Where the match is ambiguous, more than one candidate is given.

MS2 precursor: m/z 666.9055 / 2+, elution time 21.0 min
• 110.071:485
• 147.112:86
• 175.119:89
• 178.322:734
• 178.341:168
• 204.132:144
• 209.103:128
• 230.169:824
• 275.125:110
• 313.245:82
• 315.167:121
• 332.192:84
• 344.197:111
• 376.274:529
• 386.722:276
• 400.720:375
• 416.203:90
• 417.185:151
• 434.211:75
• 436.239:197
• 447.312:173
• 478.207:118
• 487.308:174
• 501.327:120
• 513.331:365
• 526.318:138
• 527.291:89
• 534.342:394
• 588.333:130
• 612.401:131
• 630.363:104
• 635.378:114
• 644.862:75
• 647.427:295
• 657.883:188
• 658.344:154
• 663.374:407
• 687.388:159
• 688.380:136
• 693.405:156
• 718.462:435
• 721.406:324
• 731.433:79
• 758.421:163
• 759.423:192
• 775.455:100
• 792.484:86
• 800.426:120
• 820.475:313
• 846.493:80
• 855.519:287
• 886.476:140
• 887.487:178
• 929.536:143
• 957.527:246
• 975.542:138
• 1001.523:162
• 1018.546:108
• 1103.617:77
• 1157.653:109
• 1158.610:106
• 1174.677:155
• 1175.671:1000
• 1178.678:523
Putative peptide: K[+229.1629]EAYVHK[+229.1629]
Chance of being right: 65%
Alternatives: [+229.1629]-KEAYVHK[+229.1629] (20%)
These differ only in where the modification sits.
Measured neutral mass: 1331.796 Da
Ions assigned for the leading candidate: 376.274 -> y1, 513.331 -> y2, 612.401 -> y3, 775.455 -> y4, 846.493 -> y5, 975.542 -> y6, 487.308 -> b2, 721.406 -> b4, 820.475 -> b5, 957.527 -> b6, 792.484 -> a5, 929.536 -> a6, 110.071 -> imm. H, 230.169 -> tag ion

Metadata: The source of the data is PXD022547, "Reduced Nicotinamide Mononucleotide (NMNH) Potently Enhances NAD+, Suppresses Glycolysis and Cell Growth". Material from Homo sapiens was analysed. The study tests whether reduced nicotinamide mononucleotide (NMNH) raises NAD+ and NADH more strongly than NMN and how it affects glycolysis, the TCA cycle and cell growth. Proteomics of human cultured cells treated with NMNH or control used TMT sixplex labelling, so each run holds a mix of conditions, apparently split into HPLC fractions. Conditions of this sample: material: cultured cells. Digested with trypsin. Spectra from Orbitrap Fusion Lumos, fragmentation method HCD.